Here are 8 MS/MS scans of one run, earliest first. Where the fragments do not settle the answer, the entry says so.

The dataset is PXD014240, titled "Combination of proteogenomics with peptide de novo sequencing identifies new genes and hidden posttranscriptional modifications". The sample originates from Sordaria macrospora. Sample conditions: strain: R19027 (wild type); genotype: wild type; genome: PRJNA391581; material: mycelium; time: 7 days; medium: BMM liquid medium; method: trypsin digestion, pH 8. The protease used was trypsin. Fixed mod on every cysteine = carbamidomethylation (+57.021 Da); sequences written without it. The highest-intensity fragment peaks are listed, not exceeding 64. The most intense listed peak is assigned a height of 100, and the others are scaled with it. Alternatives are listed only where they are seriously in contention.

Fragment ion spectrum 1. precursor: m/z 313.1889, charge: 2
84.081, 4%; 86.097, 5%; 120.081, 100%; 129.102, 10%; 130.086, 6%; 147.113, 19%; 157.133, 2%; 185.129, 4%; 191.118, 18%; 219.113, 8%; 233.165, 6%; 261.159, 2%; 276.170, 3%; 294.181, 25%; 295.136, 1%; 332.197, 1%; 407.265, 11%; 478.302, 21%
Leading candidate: no peptide assigned

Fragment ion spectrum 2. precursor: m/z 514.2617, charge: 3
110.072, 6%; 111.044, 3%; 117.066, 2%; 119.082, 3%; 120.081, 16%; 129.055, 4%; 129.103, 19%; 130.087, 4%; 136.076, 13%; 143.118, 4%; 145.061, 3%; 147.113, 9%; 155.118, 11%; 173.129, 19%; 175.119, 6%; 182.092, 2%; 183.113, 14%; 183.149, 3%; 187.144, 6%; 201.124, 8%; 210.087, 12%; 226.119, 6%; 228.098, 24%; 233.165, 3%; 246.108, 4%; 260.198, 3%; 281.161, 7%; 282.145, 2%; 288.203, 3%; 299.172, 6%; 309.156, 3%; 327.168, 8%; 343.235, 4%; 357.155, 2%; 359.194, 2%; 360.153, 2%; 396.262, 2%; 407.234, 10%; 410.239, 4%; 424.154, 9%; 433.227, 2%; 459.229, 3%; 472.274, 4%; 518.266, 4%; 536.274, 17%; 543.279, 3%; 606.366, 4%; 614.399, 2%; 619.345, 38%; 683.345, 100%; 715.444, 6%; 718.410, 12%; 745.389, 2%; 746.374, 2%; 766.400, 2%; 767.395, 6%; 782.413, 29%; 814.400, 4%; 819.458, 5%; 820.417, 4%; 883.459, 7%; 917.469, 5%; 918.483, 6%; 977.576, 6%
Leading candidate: no confident match
Several fragments fit a peptide of similar m/z: GSTVFEM(ox)IK [z=2] - b2 145.06, y1 147.11, b3 246.11, y2 260.20, y3 407.23, y4 536.27, y5 683.35, y6 782.41, y7 883.46

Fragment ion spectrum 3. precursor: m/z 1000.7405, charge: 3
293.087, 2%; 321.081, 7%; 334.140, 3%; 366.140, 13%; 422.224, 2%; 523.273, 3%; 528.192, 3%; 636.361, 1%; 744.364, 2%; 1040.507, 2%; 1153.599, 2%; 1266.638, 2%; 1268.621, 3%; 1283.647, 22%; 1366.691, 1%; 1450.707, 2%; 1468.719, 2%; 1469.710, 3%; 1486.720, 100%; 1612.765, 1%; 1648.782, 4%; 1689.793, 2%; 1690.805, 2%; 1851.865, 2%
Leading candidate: no reliable match

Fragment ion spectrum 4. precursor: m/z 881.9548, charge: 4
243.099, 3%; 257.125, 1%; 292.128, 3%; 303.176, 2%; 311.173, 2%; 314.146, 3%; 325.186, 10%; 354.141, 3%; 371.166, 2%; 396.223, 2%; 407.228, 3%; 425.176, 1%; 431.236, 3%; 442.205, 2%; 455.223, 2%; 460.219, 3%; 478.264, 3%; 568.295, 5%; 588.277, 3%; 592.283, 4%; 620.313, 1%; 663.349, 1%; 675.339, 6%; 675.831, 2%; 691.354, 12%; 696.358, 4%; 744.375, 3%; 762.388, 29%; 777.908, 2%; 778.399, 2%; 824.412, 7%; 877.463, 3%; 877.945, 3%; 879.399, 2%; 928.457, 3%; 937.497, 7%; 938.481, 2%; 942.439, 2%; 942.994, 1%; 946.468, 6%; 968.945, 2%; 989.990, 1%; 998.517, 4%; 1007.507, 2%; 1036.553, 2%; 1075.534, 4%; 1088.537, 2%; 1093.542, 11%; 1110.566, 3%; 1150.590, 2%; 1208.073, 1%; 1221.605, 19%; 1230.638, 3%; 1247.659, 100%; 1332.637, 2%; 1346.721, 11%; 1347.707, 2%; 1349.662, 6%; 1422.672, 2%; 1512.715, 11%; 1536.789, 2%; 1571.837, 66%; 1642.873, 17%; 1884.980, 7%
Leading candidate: unknown

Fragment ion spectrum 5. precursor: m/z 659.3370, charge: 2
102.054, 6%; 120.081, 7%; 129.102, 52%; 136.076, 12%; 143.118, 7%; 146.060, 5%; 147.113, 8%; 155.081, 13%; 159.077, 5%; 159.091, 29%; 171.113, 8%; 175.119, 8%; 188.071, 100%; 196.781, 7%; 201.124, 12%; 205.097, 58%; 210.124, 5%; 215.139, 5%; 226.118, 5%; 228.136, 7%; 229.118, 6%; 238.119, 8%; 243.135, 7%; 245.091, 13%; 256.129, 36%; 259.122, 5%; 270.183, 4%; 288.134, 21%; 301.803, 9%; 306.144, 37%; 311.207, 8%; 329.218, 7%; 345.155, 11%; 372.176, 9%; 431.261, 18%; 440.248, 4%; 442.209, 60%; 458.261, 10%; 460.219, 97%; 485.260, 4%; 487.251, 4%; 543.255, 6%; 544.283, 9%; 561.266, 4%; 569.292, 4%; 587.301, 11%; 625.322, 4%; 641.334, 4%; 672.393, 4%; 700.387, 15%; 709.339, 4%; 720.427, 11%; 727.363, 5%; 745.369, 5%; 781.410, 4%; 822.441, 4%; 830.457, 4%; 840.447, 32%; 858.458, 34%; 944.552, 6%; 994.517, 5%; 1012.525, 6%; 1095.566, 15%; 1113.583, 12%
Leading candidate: unassigned

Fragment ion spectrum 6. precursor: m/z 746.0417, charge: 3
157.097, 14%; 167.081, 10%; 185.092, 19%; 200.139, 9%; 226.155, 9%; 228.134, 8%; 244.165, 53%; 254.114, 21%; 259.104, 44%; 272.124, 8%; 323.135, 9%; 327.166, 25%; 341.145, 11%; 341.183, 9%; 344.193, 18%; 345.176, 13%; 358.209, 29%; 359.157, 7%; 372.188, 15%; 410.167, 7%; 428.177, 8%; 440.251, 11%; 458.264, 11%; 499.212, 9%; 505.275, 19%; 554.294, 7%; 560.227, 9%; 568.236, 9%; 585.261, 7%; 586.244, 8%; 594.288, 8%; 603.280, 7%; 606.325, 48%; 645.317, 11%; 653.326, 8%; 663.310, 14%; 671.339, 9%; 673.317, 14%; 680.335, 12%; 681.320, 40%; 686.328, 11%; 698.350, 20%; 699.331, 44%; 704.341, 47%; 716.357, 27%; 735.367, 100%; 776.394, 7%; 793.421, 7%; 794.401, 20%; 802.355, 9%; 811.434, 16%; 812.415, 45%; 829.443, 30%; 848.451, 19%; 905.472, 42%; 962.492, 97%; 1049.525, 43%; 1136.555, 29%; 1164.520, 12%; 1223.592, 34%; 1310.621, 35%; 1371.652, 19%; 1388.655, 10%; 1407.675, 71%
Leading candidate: no reliable match

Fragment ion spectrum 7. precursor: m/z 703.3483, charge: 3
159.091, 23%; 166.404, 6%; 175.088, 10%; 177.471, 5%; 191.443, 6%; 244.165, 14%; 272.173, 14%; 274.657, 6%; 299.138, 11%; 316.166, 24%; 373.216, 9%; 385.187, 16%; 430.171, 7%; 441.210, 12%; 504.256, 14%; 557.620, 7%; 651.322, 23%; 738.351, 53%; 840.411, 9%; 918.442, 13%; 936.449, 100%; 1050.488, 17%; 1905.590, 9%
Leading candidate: no reliable match

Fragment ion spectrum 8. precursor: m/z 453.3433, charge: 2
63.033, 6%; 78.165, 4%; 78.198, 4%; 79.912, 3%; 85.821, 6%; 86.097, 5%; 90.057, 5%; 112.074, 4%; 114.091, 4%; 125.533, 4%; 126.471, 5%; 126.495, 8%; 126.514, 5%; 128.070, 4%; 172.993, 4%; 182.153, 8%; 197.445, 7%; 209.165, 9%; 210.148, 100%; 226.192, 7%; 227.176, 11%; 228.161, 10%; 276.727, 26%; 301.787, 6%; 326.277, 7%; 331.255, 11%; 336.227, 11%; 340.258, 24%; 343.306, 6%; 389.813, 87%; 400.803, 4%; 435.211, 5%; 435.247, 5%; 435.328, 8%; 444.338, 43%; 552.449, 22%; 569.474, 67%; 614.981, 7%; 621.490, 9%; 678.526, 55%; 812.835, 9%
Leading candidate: no confident match